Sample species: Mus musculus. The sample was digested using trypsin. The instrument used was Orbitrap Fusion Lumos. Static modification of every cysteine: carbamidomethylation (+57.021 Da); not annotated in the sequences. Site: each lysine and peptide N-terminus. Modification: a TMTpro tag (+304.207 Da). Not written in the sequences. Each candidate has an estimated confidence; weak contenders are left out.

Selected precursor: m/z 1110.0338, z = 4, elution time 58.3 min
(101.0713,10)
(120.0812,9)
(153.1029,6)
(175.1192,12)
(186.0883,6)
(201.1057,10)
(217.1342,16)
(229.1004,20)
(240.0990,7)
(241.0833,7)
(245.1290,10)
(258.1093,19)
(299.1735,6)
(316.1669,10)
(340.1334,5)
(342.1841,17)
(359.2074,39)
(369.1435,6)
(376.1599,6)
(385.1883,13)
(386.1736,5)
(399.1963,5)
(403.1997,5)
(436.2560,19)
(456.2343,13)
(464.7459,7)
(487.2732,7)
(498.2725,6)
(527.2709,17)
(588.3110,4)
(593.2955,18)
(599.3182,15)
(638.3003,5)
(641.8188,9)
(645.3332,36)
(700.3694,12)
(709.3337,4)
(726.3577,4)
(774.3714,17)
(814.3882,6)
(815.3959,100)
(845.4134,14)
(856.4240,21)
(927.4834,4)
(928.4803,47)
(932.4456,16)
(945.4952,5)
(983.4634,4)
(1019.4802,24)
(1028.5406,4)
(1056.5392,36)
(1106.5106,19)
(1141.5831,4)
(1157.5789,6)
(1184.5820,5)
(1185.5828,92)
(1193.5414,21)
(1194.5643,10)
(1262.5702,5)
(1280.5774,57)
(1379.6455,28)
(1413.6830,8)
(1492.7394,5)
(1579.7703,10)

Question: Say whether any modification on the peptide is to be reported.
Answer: The answer is no.

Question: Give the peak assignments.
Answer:
- 101.0713: imm. Q
- 120.0812: imm. F
- 175.1192: y1
- 186.0883: int. NA
- 201.1057: int. PM-CO
- 217.1342: int. PF-CO
- 229.1004: int. PM
- 240.0990: int. QE-H2O
- 245.1290: int. PF
- 258.1093: int. QE
- 299.1735: int. LNA
- 316.1669: int. PFA
- 342.1841: int. PML
- 359.2074: y3
- 376.1599: int. FGGN
- 403.1997: int. PFAS
- 436.2560: b1
- 588.3110: y5
- 599.3182: b2
- 645.3332: y6
- 700.3694: b3
- 774.3714: y7
- 815.3959: b4
- 845.4134: y8
- 928.4803: b5
- 932.4456: y9
- 1019.4802: y10
- 1028.5406: a6
- 1056.5392: b6
- 1106.5106: y11
- 1185.5828: b7
- 1193.5414: y12
- 1262.5702: y13-H2O
- 1280.5774: y13
- 1379.6455: y14
- 1413.6830: b9
- 1492.7394: y15
- 1579.7703: y16

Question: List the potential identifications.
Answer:
  MYTDIQEPMLNAAQEQFGGNPFASLVSSSSSAEGTQPSR: very strong, 99%

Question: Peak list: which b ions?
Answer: b1, b2, b3, b4, b5, b6, b7 and b9.

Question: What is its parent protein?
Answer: Ubiquilin-1 (Ubqln1, Q8R317), residues 266 to 304.